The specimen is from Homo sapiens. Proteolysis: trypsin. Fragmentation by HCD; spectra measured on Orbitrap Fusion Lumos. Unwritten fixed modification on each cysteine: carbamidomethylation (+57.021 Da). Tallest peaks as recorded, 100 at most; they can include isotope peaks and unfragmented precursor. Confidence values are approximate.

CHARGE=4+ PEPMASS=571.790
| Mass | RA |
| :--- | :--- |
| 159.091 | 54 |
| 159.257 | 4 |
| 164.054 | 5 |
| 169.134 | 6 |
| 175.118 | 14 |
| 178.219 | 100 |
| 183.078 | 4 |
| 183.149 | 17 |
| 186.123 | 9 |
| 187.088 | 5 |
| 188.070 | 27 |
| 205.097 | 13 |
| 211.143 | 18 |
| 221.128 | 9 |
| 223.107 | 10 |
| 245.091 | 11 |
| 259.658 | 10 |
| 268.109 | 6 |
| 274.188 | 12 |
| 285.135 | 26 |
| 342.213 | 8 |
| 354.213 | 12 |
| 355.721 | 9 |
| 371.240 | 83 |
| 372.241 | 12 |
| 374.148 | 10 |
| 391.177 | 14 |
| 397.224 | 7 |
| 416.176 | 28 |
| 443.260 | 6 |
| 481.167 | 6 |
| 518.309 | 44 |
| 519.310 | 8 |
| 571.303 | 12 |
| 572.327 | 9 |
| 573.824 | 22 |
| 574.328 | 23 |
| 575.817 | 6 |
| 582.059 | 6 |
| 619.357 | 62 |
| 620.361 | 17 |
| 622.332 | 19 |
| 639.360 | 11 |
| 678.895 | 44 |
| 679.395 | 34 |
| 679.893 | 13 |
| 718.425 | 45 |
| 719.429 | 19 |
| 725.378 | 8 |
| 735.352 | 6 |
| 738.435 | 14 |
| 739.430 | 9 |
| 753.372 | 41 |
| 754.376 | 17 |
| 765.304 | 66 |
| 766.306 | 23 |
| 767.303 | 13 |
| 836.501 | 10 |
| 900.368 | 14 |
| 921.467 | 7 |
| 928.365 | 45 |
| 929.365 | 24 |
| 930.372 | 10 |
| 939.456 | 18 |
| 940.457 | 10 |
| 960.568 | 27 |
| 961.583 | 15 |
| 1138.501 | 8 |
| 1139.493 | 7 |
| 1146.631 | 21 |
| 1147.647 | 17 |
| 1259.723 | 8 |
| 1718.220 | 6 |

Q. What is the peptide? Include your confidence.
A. FHMYEGYPLWK[+114.0429]VTFPVR (prob. 0.99)

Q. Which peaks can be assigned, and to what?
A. 175.118 -> y1, 274.188 -> y2, 371.240 -> y3, 186.123 -> y3++, 518.309 -> y4, 259.658 -> y4++, 619.357 -> y5, 718.425 -> y6, 960.568 -> y7, 1146.631 -> y8, 573.824 -> y8++, 1259.723 -> y9, 678.895 -> y10++, 285.135 -> b2, 416.176 -> b3, 765.304 -> b6, 928.365 -> b7, 1138.501 -> b9, 354.213 -> y3-NH3, 374.148 -> b6-H2O++, 900.368 -> a7, 183.149 -> int PL-CO, 211.143 -> int PL, 342.213 -> int K[+114.0429]V, 397.224 -> int PLW, 443.260 -> int K[+114.0429]VT, 639.360 -> int PLWK[+114.0429], 738.435 -> int PLWK[+114.0429]V, 159.091 -> immonium W, 372.241 -> y3 M+1, 519.310 -> y4 M+1, 574.328 -> y8++ M+1, 620.361 -> y5 M+1, 679.395 -> y10++ M+1, 679.893 -> y10++ M+2, 719.429 -> y6 M+1, 766.306 -> b6 M+1, 767.303 -> b6 M+2, 929.365 -> b7 M+1, 930.372 -> b7 M+2

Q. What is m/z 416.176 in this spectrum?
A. Identity of m/z 416.176: b3 - the first 3 residues (FHM), charge 1+.

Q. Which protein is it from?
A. Purine nucleoside phosphorylase (PNP, P00491), residues 85 to 101.